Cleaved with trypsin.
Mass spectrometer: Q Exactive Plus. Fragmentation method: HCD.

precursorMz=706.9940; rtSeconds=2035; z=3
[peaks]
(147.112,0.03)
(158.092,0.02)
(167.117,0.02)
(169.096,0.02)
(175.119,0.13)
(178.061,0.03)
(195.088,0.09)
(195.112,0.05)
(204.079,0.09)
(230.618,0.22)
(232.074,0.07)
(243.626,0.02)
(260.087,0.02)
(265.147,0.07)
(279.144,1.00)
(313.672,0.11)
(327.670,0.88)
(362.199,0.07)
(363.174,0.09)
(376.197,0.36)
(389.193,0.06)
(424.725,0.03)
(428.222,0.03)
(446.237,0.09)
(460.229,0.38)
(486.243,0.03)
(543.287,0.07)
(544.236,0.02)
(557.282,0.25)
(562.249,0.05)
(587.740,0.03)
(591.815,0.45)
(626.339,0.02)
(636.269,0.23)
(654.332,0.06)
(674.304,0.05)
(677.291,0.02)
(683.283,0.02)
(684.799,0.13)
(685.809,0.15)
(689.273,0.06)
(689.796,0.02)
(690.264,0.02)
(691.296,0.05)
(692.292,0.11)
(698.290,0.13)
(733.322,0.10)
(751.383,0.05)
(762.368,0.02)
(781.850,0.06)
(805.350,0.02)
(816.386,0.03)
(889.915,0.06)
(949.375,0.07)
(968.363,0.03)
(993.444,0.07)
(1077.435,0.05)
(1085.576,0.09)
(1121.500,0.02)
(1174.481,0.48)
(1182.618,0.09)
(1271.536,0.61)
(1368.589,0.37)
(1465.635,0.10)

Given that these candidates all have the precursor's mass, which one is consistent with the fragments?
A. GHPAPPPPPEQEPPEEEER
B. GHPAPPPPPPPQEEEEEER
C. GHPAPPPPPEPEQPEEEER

Answer: B, GHPAPPPPPPPQEEEEEER. The matched b and y ions number 21 for A, 25 for B and 21 for C.

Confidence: 99%
Explained peaks: 175.12 = y1 | 562.25 = y4 | 691.30 = y5 | 949.38 = y7 | 1077.44 = y8 | 1174.48 = y9 | 587.74 = y9^2 | 1271.54 = y10 | 636.27 = y10^2 | 1368.59 = y11 | 684.80 = y11^2 | 1465.64 = y12 | 733.32 = y12^2 | 781.85 = y13^2 | 195.09 = b2 | 363.17 = b4 | 460.23 = b5 | 230.62 = b5^2 | 557.28 = b6 | 279.14 = b6^2 | 654.33 = b7 | 327.67 = b7^2 | 751.38 = b8 | 376.20 = b8^2 | 424.73 = b9^2 | 158.09 = y1-17 | 544.24 = y4-18 | 626.34 = a7 | 167.12 = int PP-28 | 169.10 = int PA | 195.11 = int PP